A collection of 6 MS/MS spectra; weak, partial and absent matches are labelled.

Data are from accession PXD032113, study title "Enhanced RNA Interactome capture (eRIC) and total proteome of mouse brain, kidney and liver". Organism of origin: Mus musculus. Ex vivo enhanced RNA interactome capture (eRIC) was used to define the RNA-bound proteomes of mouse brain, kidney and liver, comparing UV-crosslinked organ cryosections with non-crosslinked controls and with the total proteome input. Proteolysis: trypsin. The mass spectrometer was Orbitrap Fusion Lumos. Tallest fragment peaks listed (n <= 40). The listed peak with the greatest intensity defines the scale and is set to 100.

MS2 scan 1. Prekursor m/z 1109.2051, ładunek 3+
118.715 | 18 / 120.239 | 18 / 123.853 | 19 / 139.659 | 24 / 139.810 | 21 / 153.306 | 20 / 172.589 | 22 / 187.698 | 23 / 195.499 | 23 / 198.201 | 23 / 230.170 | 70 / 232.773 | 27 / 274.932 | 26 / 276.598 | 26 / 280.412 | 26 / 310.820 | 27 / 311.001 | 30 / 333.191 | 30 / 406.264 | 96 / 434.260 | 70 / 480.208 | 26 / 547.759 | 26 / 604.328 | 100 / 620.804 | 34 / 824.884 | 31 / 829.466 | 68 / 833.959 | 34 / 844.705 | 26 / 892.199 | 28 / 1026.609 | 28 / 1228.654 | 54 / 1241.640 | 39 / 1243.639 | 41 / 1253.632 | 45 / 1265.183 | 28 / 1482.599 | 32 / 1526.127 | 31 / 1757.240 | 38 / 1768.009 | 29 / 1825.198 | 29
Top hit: [+229.1629]-GFP[+15.9949]GPP[+15.9949]GPDGLP[+15.9949]GSM[+15.9949]GP[+15.9949]PGTP[+15.9949]SVDHGFLVTR
P(correct): 15%
Close rivals: [+229.1629]-GFP[+15.9949]GP[+15.9949]PGPDGLP[+15.9949]GSM[+15.9949]GPP[+15.9949]GTP[+15.9949]SVDHGFLVTR, probability 15%; [+229.1629]-GFP[+15.9949]GP[+15.9949]PGPDGLP[+15.9949]GSMGP[+15.9949]P[+15.9949]GTP[+15.9949]SVDHGFLVTR, probability 10%
Positional isomers that this scan does not fully resolve.
Peak labels under the best match: whole tag = 230.17, a2 = 406.26, b2 = 434.26, int(PP[+15.9949]GPD) = 480.21, b4 = 604.33, y7 = 829.47, y11 = 1243.64, b11 = 1253.63

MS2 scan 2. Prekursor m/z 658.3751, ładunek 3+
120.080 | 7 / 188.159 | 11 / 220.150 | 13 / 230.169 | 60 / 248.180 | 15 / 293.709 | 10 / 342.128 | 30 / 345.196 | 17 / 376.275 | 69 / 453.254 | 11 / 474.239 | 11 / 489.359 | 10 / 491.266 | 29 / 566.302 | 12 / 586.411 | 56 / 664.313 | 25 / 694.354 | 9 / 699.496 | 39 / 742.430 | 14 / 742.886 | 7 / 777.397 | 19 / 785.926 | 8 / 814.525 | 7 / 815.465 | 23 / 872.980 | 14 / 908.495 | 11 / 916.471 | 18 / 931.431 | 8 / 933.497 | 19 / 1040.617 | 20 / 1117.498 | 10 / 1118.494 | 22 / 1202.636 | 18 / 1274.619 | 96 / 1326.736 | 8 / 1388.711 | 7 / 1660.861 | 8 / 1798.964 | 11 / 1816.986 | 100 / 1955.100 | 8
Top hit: [+229.1629]-DEW[+3.9949]LRPEDLPIK[+229.1629]
P(correct): 90%
Close rivals: none
Chemical formula: C84[13C]8H147N19[15N]2O26
Matched intensity: 59%
Peak labels: whole tag = 230.17, y3^2 = 293.71, int(PED) = 342.13, b1 = 345.20, y1 = 376.28, b2 = 474.24, y2 = 489.36, y3 = 586.41, b3 = 664.31, b9^2 = 694.35, y4 = 699.50, b10^2 = 742.89, b4 = 777.40, y5 = 814.53, b5-NH3 = 916.47, b5 = 933.50, y7 = 1040.62, b8 = 1274.62

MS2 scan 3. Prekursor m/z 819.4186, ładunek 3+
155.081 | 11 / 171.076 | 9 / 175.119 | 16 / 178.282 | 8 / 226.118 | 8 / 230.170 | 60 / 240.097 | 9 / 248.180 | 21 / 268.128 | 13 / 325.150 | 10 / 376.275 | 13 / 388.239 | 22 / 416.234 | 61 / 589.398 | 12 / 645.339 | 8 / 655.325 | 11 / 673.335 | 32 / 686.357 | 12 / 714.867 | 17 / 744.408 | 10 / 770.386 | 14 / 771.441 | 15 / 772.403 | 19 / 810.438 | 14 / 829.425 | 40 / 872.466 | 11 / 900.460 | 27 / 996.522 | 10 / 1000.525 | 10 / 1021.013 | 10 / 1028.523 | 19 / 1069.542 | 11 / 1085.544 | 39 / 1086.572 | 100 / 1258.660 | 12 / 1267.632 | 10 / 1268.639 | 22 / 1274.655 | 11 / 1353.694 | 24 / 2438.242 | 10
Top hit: [+229.1629]-GEP[+15.9949]GSVGAQGP[+15.9949]P[+15.9949]GPSGEEGK[+229.1629]R
P(correct): 35%
Close rivals: [+229.1629]-GEP[+15.9949]GSVGAQGPP[+15.9949]GP[+15.9949]SGEEGK[+229.1629]R, probability 35%
Positional isomers that this scan does not fully resolve.
Peak labels under the best match: int(GP) = 155.08, int(P[+15.9949]G) = 171.08, y1 = 175.12, whole tag = 230.17, int(P[+15.9949]GP) = 268.13, a2 = 388.24, b2 = 416.23, y3 = 589.40, a5 = 645.34, b5-H2O = 655.33, b5 = 673.34, y11^2 = 686.36, y12^2 = 714.87, a6 = 744.41, y13-NH3^2 = 770.39, b6 = 772.40, b7 = 829.43, a8 = 872.47, b8 = 900.46, a9 = 1000.53, y19^2 = 1021.01, b9 = 1028.52, b10 = 1085.54, y10 = 1258.66, y11-H2O = 1353.69

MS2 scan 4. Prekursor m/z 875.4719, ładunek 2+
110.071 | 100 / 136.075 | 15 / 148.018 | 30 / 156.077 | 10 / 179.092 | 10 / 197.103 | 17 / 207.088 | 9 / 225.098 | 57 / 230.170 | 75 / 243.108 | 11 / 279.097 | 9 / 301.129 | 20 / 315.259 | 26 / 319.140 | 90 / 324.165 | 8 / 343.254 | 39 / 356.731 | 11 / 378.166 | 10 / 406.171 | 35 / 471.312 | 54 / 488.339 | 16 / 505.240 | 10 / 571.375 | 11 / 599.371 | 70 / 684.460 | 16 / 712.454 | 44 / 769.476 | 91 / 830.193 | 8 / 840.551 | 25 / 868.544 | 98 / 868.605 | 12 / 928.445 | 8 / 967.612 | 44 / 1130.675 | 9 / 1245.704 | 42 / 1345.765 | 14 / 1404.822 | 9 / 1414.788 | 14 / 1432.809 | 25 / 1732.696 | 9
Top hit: [+229.1629]-LQQLGVVYDVSHY
P(correct): 99%
Close rivals: none
Chemical formula: C78[13C]4H125N18[15N]O23
Matched intensity: 86%
Peak labels: immonium H = 110.07, immonium Y = 136.08, int(SH-CO) = 197.10, int(SH-H2O) = 207.09, int(SH) = 225.10, whole tag = 230.17, int(YD) = 279.10, y2-H2O = 301.13, a1 = 315.26, y2 = 319.14, int(VSH) = 324.17, b1 = 343.25, int(VYD) = 378.17, y3 = 406.17, b2 = 471.31, y4 = 505.24, a3 = 571.38, b3 = 599.37, a4 = 684.46, b4 = 712.45, b5 = 769.48, a6 = 840.55, b6 = 868.54, b7 = 967.61, b8 = 1130.68, b9 = 1245.70, b11-NH3 = 1414.79

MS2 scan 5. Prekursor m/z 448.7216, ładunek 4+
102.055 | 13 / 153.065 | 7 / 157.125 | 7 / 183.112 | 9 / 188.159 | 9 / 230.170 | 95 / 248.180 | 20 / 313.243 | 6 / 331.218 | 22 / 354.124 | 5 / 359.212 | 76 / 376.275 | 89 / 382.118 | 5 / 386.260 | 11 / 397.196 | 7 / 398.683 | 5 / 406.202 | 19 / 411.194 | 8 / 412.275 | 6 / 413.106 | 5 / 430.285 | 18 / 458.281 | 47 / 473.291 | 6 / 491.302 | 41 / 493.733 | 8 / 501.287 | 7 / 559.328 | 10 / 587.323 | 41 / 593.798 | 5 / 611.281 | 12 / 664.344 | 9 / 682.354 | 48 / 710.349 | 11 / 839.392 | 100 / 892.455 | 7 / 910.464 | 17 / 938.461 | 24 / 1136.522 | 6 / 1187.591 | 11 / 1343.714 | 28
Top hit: [+229.1629]-EVEVEVESM[+15.9949]DK[+229.1629] with an aluminium ion in place of three protons (+23.958 Da) (unlocalised)
P(correct): 90%
Close rivals: none
Peak labels: immonium E = 102.06, whole tag = 230.17, a1 = 331.22, b1 = 359.21, y1 = 376.28, int(E[+23.9581]VE) = 382.12, a2 = 430.29, b2 = 458.28, y2-H2O = 473.29, y2 = 491.30, b3 = 611.28, a4 = 682.35, b4 = 710.35, b5 = 839.39, a6 = 910.46, b6 = 938.46, b8-H2O = 1136.52

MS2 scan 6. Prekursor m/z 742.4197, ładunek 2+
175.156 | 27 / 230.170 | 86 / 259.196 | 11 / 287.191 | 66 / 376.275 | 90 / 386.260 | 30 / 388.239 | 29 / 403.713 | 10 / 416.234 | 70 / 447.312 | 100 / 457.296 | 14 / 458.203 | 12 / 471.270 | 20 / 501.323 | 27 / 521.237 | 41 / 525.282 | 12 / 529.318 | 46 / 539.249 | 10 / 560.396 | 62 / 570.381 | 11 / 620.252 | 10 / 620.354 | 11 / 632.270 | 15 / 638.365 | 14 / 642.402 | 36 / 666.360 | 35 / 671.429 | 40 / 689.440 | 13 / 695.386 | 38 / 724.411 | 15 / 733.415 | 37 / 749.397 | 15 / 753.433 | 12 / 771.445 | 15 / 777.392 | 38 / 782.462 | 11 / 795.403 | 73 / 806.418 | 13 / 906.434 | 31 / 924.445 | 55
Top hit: [+229.1629]-GEILEEIAK[+229.1629] with an aluminium ion in place of three protons (+23.958 Da); the site is not settled
P(correct): 90%
Close rivals: none
Peak labels: whole tag = 230.17, a1 = 259.20, b1 = 287.19, y1 = 376.28, a2 = 388.24, b2 = 416.23, y2 = 447.31, a3 = 501.32, b3 = 529.32, y3 = 560.40, b4 = 642.40, y4-H2O = 671.43, y4 = 689.44, precursor-H2O^2 = 733.42, b5-H2O = 777.39, b5 = 795.40, b6-H2O = 906.43, b6 = 924.45